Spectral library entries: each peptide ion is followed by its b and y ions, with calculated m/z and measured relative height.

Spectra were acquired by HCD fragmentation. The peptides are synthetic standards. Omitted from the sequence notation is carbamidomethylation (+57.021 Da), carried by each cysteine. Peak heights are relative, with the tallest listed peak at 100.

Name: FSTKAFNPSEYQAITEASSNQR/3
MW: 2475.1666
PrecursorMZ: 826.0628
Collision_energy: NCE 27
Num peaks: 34
175.119 5 y1
235.108 2 b2
303.178 3 y2
417.220 7 y3
446.710 2 y8^2
447.229 3 b8^2
464.250 3 b4
490.745 2 b9^2
504.252 19 y4
535.287 4 b5
555.267 5 b10^2
591.284 38 y5
636.798 3 b11^2
662.322 46 y6
682.356 9 b6
700.828 8 b12^2
736.346 28 b13^2
791.364 41 y7
792.368 11 y14^2
792.888 3 b14^2
796.399 24 b7
840.895 3 y15^2
843.412 5 b15^2
892.412 100 y8
980.484 4 b9
1005.496 42 y9
1076.533 35 y10
1109.526 23 b10
1204.592 8 y11
1272.589 6 b11
1367.655 3 y12
1400.648 5 b12
1471.685 7 b13
1584.769 2 b14

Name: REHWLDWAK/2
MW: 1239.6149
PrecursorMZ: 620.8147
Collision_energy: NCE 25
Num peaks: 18
147.113 38 y1
218.150 25 y2
286.151 5 b2
404.229 70 y3
419.204 11 b6^2
423.210 9 b3
512.243 26 b7^2
519.256 12 y4
547.762 45 b8^2
609.289 7 b4
632.340 6 y5
722.373 17 b5
818.420 8 y6
837.400 100 b6
955.478 5 y7
1023.480 23 b7
1084.521 3 y8
1094.517 46 b8

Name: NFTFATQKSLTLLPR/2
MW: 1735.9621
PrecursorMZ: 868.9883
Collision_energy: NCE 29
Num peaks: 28
175.119 15 y1
262.119 63 b2
272.172 62 y2
363.166 38 b3
385.256 28 y3
498.340 16 y4
510.235 7 b4
578.856 12 y10^2
581.272 17 b5
599.388 32 y5
614.375 24 y11^2
682.320 7 b6
687.909 50 y12^2
712.472 21 y6
738.433 88 y13^2
799.504 96 y7
810.378 10 b7
811.967 24 y14^2
927.599 72 y8
938.473 5 b8
1025.505 9 b9
1055.657 61 y9
1156.705 100 y10
1227.742 79 y11
1352.721 7 b12
1374.810 49 y12
1465.805 12 b13
1475.858 33 y13

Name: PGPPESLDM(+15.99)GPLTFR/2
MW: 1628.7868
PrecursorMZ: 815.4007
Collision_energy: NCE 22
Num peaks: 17
155.081 4 b2
175.119 1 y1
252.134 3 b3
322.187 2 y2
423.235 1 y3
478.230 4 b5
678.346 3 b7
690.393 4 y6
738.364 100 y13^2
766.874 17 y14^2
793.373 11 b8
837.429 10 y7
940.408 1 b9
952.456 4 y8
1065.540 3 y9
1152.572 4 y10
1378.667 9 y12

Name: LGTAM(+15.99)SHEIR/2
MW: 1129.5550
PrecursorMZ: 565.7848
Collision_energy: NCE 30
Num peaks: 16
171.113 22 b2
175.119 77 y1
272.160 20 b3
288.203 68 y2
394.690 16 y6^2
417.246 29 y3
430.208 46 y7^2
480.732 91 y8^2
509.243 100 y9^2
554.305 41 y4
641.337 75 y5
788.372 44 y6
843.367 25 b8
859.409 37 y7
956.451 18 b9
1017.478 19 y9

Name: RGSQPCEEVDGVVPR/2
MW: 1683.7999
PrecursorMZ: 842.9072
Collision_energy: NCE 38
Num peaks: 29
175.119 13 y1
214.130 2 b2
272.172 26 y2
301.162 5 b3
371.240 4 y3
408.177 2 b7^2
429.220 15 b4
472.698 4 b8^2
522.232 2 b9^2
527.330 100 y5
579.746 2 b10^2
608.257 2 b11^2
628.801 2 y11^2
642.357 4 y6
686.304 4 b6
741.425 6 y7
815.346 8 b7
870.468 7 y8
944.389 13 b8
999.511 3 y9
1043.458 5 b9
1158.484 54 b10
1215.506 21 b11
1256.594 17 y11
1314.574 13 b12
1413.643 9 b13
1471.685 2 y13
1510.695 2 b14
1528.706 6 y14